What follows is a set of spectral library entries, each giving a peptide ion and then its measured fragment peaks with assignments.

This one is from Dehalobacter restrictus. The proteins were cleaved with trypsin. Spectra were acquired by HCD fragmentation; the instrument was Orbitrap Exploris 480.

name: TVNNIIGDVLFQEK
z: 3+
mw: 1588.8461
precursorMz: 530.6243
mz_values: [120.0807, 551.2820, 664.3665, 136.0756, 429.2093, 173.1285, 542.2930, 935.4827, 532.3242, 229.0936, 147.1128, 129.1021, 201.1234, 658.4504, 290.1135, 175.1189, 545.3653, 387.1864, 342.1779, 514.2990, 276.1559, 525.2672, 143.1179, 272.1726, 130.0862, 404.2141, 185.1649, 386.2039, 262.1190, 258.1443, 276.1349, 272.1233, 315.1665, 110.0712, 471.2600, 524.2820, 130.0651, 497.2718, 192.0895, 347.2298]
intensity_values: [100, 93, 78, 68, 64, 56, 56, 52, 49, 45, 40, 36, 33, 32, 31, 31, 26, 26, 25, 23, 22, 22, 21, 21, 21, 20, 20, 19, 19, 18, 18, 16, 16, 16, 16, 16, 15, 15, 15, 15]
annotation: ["imm F", "y_4", "y_5", null, "b_4", "a_2", "b_5", "y_8", null, "internal NN", "y_1", "y_1-H2O", "b_2", null, null, null, null, "y_3-NH3", "internal NNI", "a_5", "y_2", "b_5-NH3", null, null, "y_1-NH3", "y_3", null, "y_3-H2O", null, "y_2-H2O", "internal FQ", "internal GDV", "b_3", null, null, "b_5-H2O", null, null, null, null]
Posterior probability: 99%

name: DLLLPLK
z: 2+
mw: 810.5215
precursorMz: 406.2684
mz_values: [201.1233, 357.2496, 470.3336, 583.4175, 229.1186, 147.1127, 211.1443, 183.1492, 260.1974, 183.1128, 129.1022, 199.1806, 324.2281, 227.1758, 130.0862, 141.1022, 118.0862, 156.1018, 120.0807, 342.2023, 339.2394, 184.0972, 452.3222, 138.0911, 296.1974, 229.1545, 242.1865]
intensity_values: [100, 67, 21, 20, 17, 16, 15, 14, 9, 7, 6, 6, 5, 5, 5, 4, 3, 3, 3, 3, 3, 2, 2, 1, 1, 1, 1]
annotation: ["a_2", "y_3", "y_4", "y_5", "b_2", "y_1", "internal LP", "internal LP-CO", "y_2", null, "y_1-H2O", "internal LL-CO", "internal LLP", "internal LL", "y_1-NH3", null, null, null, null, "b_3", "y_3-H2O", null, "y_4-H2O", null, null, null, "y_2-H2O"]
Posterior probability: 90%
Other possibilities: DIILPIK (5%)

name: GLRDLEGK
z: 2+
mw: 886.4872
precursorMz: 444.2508
mz_values: [110.0712, 129.1021, 684.3668, 204.1343, 130.0861, 359.0284, 147.1126, 656.3744, 741.3896, 442.2404, 136.0756, 341.0178, 173.1283, 175.1188, 759.3994, 555.3237, 143.1177, 330.1830, 186.1237, 689.3561, 713.3992, 757.3597, 149.0447, 301.1298, 527.3292, 509.2246, 241.1189, 201.1234, 354.1564, 388.2299, 315.1655, 112.0869, 362.1647, 446.2614, 454.5221, 187.1078, 372.1668, 489.2397, 435.2451, 264.1693]
intensity_values: [100, 84, 76, 66, 56, 55, 53, 36, 34, 31, 30, 29, 22, 21, 20, 20, 20, 20, 19, 18, 13, 13, 13, 12, 11, 11, 10, 10, 9, 9, 9, 9, 9, 9, 8, 8, 7, 7, 7, 7]
annotation: [null, "y_1-H2O", "b_6", "y_2", "y_1-NH3", null, "y_1", "a_6", "b_7", "b_4", null, null, null, null, null, "b_5", "a_2", null, "y_2-H2O", null, null, null, null, null, "a_5", null, null, null, null, null, "y_3-H2O", "imm R-NH3", null, "y_4", null, "y_2-NH3", null, null, "precursor-H2O²⁺", null]
Posterior probability: 99%

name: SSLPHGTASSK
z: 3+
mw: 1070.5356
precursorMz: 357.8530
mz_values: [344.1750, 392.7014, 550.2834, 129.1023, 173.1286, 147.0765, 349.1671, 110.0713, 687.3424, 147.1128, 383.6961, 235.1196, 784.3950, 130.0863, 175.0715, 175.1190, 299.6933, 129.0659, 470.2726, 166.0612, 330.1896, 234.1453, 697.3273, 207.1241, 335.1700, 532.2716, 493.2620, 569.3409, 541.3450, 112.0870, 120.0807, 136.0758, 321.1776, 201.1238, 183.1133, 392.2150, 375.1805, 442.2768, 183.1494, 436.1945]
intensity_values: [100, 90, 77, 60, 54, 51, 49, 48, 47, 44, 44, 41, 35, 28, 26, 25, 22, 22, 20, 17, 15, 13, 13, 13, 12, 12, 12, 11, 11, 10, 9, 9, 9, 8, 7, 7, 7, 7, 6, 6]
annotation: ["y_7²⁺", "y_8²⁺", "y_6", "y_1-H2O", "internal SL-CO", "a_2", null, "imm H", "y_7", "y_1", "y_8-H2O²⁺", "internal PH", "y_8", "y_1-NH3", "b_2", null, null, null, null, null, null, "y_2", null, "internal PH-CO", "y_7-H2O²⁺", "y_6-H2O", "y_5", null, null, null, null, null, "y_3", "internal SL", "internal SL-H2O", "y_4", null, null, null, null]
Posterior probability: 99%